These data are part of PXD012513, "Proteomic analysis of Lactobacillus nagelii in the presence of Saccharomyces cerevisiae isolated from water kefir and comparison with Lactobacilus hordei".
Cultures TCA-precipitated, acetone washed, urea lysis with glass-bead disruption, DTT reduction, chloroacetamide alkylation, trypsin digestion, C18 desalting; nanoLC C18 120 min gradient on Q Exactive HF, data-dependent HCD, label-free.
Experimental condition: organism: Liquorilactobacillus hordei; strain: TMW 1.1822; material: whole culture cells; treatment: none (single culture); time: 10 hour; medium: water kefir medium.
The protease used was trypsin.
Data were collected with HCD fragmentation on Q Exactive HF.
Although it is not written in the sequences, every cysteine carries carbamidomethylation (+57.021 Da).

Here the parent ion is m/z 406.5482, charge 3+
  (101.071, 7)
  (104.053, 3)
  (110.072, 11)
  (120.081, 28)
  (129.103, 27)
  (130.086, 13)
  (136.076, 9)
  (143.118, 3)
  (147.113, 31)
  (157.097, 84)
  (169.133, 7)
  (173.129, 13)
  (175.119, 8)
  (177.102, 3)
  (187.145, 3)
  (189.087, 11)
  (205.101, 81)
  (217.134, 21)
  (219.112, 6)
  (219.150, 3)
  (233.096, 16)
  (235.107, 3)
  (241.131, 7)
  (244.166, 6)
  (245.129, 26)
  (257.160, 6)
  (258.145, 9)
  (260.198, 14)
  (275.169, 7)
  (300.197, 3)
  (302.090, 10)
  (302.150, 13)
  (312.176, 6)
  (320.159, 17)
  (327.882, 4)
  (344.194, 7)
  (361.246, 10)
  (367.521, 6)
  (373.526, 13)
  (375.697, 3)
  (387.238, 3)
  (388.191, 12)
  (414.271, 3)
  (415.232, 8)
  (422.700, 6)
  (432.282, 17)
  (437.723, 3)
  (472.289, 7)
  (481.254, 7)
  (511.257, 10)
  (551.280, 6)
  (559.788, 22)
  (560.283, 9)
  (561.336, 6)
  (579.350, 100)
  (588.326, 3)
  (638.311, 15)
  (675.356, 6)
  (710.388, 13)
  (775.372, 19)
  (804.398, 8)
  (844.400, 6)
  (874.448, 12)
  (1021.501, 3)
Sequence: VPFVHSFEQK (99%)
Modified residues: none
Molecular formula: C58H84N14O15
Theoretical neutral mass: 1216.6241 Da
Bonds covered: 8 of 9
Measured neutral mass: 1216.623 Da
Order not shown by the fragments: F7-E8
Assigned peaks:
  (101.071, 7) "immonium Q"
  (104.053, 3) "n/a"
  (110.072, 11) "immonium H"
  (120.081, 28) "immonium F"
  (129.103, 27) "y1-H2O+"
  (130.086, 13) "y1-NH3+"
  (136.076, 9) "n/a"
  (143.118, 3) "n/a"
  (147.113, 31) "y1+"
  (157.097, 84) "n/a"
  (169.133, 7) "a2+"
  (173.129, 13) "n/a"
  (175.119, 8) "n/a"
  (177.102, 3) "n/a"
  (187.145, 3) "n/a"
  (189.087, 11) "n/a"
  (205.101, 81) "n/a"
  (217.134, 21) "n/a"
  (219.112, 6) "n/a"
  (219.150, 3) "n/a"
  (233.096, 16) "n/a"
  (235.107, 3) "n/a"
  (241.131, 7) "n/a"
  (244.166, 6) "n/a"
  (245.129, 26) "n/a"
  (257.160, 6) "y2-H2O+"
  (258.145, 9) "y2-NH3+"
  (260.198, 14) "n/a"
  (275.169, 7) "y2+"
  (300.197, 3) "n/a"
  (302.090, 10) "n/a"
  (302.150, 13) "n/a"
  (312.176, 6) "n/a"
  (320.159, 17) "n/a"
  (327.882, 4) "n/a"
  (344.194, 7) "b3+"
  (361.246, 10) "n/a"
  (367.521, 6) "n/a"
  (373.526, 13) "y9+++"
  (375.697, 3) "n/a"
  (387.238, 3) "n/a"
  (388.191, 12) "y6++"
  (414.271, 3) "n/a"
  (415.232, 8) "n/a"
  (422.700, 6) "n/a"
  (432.282, 17) "n/a"
  (437.723, 3) "y7++"
  (472.289, 7) "n/a"
  (481.254, 7) "internal PFVH"
  (511.257, 10) "y8++"
  (551.280, 6) "y4+"
  (559.788, 22) "y9++"
  (560.283, 9) "n/a"
  (561.336, 6) "n/a"
  (579.350, 100) "n/a"
  (588.326, 3) "n/a"
  (638.311, 15) "y5+"
  (675.356, 6) "n/a"
  (710.388, 13) "n/a"
  (775.372, 19) "y6+"
  (804.398, 8) "n/a"
  (844.400, 6) "n/a"
  (874.448, 12) "y7+"
  (1021.501, 3) "y8+"